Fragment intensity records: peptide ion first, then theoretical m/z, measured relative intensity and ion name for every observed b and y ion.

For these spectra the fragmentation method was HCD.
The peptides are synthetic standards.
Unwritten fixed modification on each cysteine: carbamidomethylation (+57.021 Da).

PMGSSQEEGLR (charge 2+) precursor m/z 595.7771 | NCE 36
175.119 Th / 9 <y(1)+>, 229.101 Th / 13 <b(2)+>, 286.122 Th / 7 <b(3)+>, 345.224 Th / 12 <y(3)+>, 373.154 Th / 2 <b(4)+>
474.267 Th / 9 <y(4)+>, 603.310 Th / 8 <y(5)+>, 731.368 Th / 6 <y(6)+>, 818.400 Th / 15 <y(7)+>, 905.432 Th / 12 <y(8)+>
962.454 Th / 100 <y(9)+>, 1093.494 Th / 54 <y(10)+>

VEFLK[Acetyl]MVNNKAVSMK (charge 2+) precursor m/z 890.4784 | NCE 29
147.113 Th / 37 <y(1)+>, 229.118 Th / 70 <b(2)+>, 278.153 Th / 18 <y(2)+>, 365.185 Th / 53 <y(3)+>, 376.187 Th / 66 <b(3)+>
464.254 Th / 19 <y(4)+>, 489.271 Th / 18 <b(4)+>, 535.291 Th / 17 <y(5)+>, 646.347 Th / 34 <y(11)++>, 659.376 Th / 25 <b(5)+>
663.386 Th / 8 <y(6)+>, 702.889 Th / 30 <y(12)++>, 776.423 Th / 76 <y(13)++>, 777.429 Th / 10 <y(7)+>, 790.417 Th / 10 <b(6)+>
840.944 Th / 21 <y(14)++>, 889.485 Th / 7 <b(7)+>, 891.472 Th / 50 <y(8)+>, 990.540 Th / 70 <y(9)+>, 1121.581 Th / 100 <y(10)+>
1291.686 Th / 61 <y(11)+>, 1415.771 Th / 10 <b(12)+>

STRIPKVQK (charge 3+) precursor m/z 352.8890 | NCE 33
147.113 Th / 39 <y(1)+>, 173.098 Th / 4 <b(3)++>, 189.087 Th / 5 <b(2)+>, 275.171 Th / 16 <y(2)+>, 278.166 Th / 4 <b(5)++>
342.214 Th / 2 <b(6)++>, 345.188 Th / 100 <b(3)+>, 374.240 Th / 22 <y(3)+>, 391.748 Th / 10 <b(7)++>, 458.272 Th / 48 <b(4)+>
485.314 Th / 8 <y(8)++>, 502.335 Th / 10 <y(4)+>, 555.325 Th / 4 <b(5)+>, 599.388 Th / 11 <y(5)+>, 683.420 Th / 25 <b(6)+>
712.472 Th / 3 <y(6)+>, 782.488 Th / 4 <b(7)+>

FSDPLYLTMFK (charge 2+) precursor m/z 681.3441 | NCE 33
147.113 Th / 20 <y(1)+>, 235.108 Th / 31 <b(2)+>, 294.181 Th / 30 <y(2)+>, 350.135 Th / 21 <b(3)+>, 425.222 Th / 25 <y(3)+>
447.187 Th / 4 <b(4)+>, 506.780 Th / 41 <y(8)++>, 526.269 Th / 48 <y(4)+>, 639.353 Th / 41 <y(5)+>, 723.335 Th / 3 <b(6)+>
802.417 Th / 90 <y(6)+>, 915.501 Th / 35 <y(7)+>, 1012.554 Th / 100 <y(8)+>, 1127.581 Th / 28 <y(9)+>, 1214.613 Th / 22 <y(10)+>

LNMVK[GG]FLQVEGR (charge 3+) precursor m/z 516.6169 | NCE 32
175.119 Th / 6 <y(1)+>, 228.134 Th / 61 <b(2)+>, 230.629 Th / 2 <y(4)++>, 232.140 Th / 34 <y(2)+>, 351.201 Th / 1 <y(6)++>
359.175 Th / 22 <b(3)+>, 361.183 Th / 44 <y(3)+>, 458.243 Th / 7 <b(4)+>, 460.251 Th / 77 <y(4)+>, 480.770 Th / 2 <b(7)++>
545.804 Th / 26 <y(8)++>, 588.310 Th / 100 <y(5)+>, 595.338 Th / 12 <y(9)++>, 660.858 Th / 12 <y(10)++>, 700.381 Th / 6 <b(5)+>
701.394 Th / 49 <y(6)+>, 717.880 Th / 2 <y(11)++>, 847.449 Th / 12 <b(6)+>, 848.462 Th / 70 <y(7)+>, 960.534 Th / 4 <b(7)+>
1090.600 Th / 24 <y(8)+>, 1189.669 Th / 5 <y(9)+>

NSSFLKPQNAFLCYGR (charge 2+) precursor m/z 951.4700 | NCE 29
175.119 Th / 5 <y(1)+>, 202.082 Th / 20 <b(2)+>, 232.140 Th / 2 <y(2)+>, 289.114 Th / 12 <b(3)+>, 395.204 Th / 2 <y(3)+>
436.183 Th / 15 <b(4)+>, 549.267 Th / 15 <b(5)+>, 555.234 Th / 5 <y(4)+>, 613.293 Th / 5 <y(10)++>, 668.318 Th / 5 <y(5)+>
677.362 Th / 12 <b(6)+>, 815.387 Th / 5 <y(6)+>, 886.424 Th / 5 <y(7)+>, 1000.467 Th / 8 <y(8)+>, 1225.578 Th / 100 <y(10)+>
1353.673 Th / 12 <y(11)+>, 1466.757 Th / 2 <y(12)+>

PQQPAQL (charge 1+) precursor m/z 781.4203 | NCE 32
226.119 Th / 67 <b(2)+>, 260.160 Th / 20 <y(2)+>, 354.177 Th / 100 <b(3)+>, 428.250 Th / 65 <y(4)+>, 451.230 Th / 4 <b(4)+>
522.267 Th / 15 <b(5)+>, 556.309 Th / 15 <y(5)+>, 650.326 Th / 6 <b(6)+>

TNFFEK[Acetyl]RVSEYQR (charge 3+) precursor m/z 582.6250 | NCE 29
175.119 Th / 3 <y(1)+>, 216.098 Th / 21 <b(2)+>, 363.166 Th / 4 <b(3)+>, 466.241 Th / 3 <y(3)+>, 469.246 Th / 5 <y(7)++>
554.299 Th / 18 <y(8)++>, 595.283 Th / 3 <y(4)+>, 618.820 Th / 44 <y(9)++>, 682.315 Th / 5 <y(5)+>, 692.354 Th / 63 <y(10)++>
765.889 Th / 100 <y(11)++>, 781.384 Th / 2 <y(6)+>, 822.910 Th / 14 <y(12)++>

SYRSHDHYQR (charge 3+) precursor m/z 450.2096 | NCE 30
175.119 Th / 23 <y(1)+>, 302.154 Th / 100 <y(4)++>, 303.178 Th / 26 <y(2)+>, 316.151 Th / 11 <b(5)++>, 359.667 Th / 9 <y(5)++>
373.664 Th / 35 <b(6)++>, 407.204 Th / 8 <b(3)+>, 428.196 Th / 42 <y(6)++>, 442.194 Th / 15 <b(7)++>, 466.241 Th / 77 <y(3)+>
603.300 Th / 57 <y(4)+>, 631.295 Th / 14 <b(5)+>, 718.327 Th / 11 <y(5)+>, 746.322 Th / 48 <b(6)+>

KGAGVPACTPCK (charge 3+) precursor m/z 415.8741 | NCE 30
147.113 Th / 20 <y(1)+>, 186.124 Th / 1 <b(2)+>, 253.126 Th / 2 <y(4)++>, 255.655 Th / 9 <b(6)++>, 257.161 Th / 11 <b(3)+>
307.143 Th / 14 <y(2)+>, 314.182 Th / 13 <b(4)+>, 404.196 Th / 60 <y(3)+>, 413.251 Th / 100 <b(5)+>, 417.186 Th / 13 <y(7)++>
505.244 Th / 16 <y(4)+>, 581.341 Th / 16 <b(7)+>, 665.275 Th / 25 <y(5)+>, 736.312 Th / 15 <y(6)+>, 741.371 Th / 2 <b(8)+>
833.364 Th / 3 <y(7)+>

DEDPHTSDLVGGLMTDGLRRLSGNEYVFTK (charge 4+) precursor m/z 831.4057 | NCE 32
147.113 Th / 42 <y(1)+>, 245.077 Th / 27 <b(2)+>, 248.160 Th / 46 <y(2)+>, 360.104 Th / 19 <b(3)+>, 395.229 Th / 23 <y(3)+>
457.157 Th / 8 <b(4)+>, 547.302 Th / 77 <y(14)+++>, 594.215 Th / 15 <b(5)+>, 657.361 Th / 4 <y(5)+>, 695.263 Th / 12 <b(6)+>
738.716 Th / 8 <y(20)+++>, 771.739 Th / 12 <y(21)+++>, 809.434 Th / 15 <y(22)+++>, 820.449 Th / 19 <y(14)++>, 847.776 Th / 12 <y(23)+++>
876.786 Th / 46 <y(24)+++>, 889.421 Th / 15 <b(25)+++>, 900.446 Th / 12 <y(7)+>, 910.469 Th / 100 <y(25)+++>, 928.487 Th / 8 <y(16)++>
943.775 Th / 15 <b(26)+++>, 956.155 Th / 19 <y(26)+++>, 976.798 Th / 27 <b(27)+++>, 988.506 Th / 23 <y(27)+++>, 994.007 Th / 8 <y(17)++>
1010.406 Th / 15 <b(9)+>, 1025.821 Th / 23 <b(28)+++>, 1059.503 Th / 12 <b(29)+++>, 1079.060 Th / 8 <y(19)++>, 1107.570 Th / 42 <y(20)++>
1157.105 Th / 12 <y(21)++>, 1157.584 Th / 12 <y(10)+>, 1314.676 Th / 4 <y(24)++>, 1683.717 Th / 4 <b(16)+>